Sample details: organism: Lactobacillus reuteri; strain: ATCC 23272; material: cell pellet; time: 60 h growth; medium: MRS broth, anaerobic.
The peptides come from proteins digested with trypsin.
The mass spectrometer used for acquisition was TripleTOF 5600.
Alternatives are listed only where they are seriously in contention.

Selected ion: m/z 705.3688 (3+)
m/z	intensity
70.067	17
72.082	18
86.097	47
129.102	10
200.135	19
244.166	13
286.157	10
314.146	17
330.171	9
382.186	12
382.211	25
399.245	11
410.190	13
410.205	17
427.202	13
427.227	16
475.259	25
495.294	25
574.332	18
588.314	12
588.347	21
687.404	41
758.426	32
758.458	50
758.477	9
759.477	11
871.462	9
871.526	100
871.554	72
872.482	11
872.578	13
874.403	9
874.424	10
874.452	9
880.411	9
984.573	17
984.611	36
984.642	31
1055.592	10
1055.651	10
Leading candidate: VATDLIKDLVATGNEVTAGAR [weak]
Assignments:
72.082  immonium V
86.097  immonium L/I
244.166  a3
286.157  y3-NH3
475.259  y5
574.332  y6
874.424  y9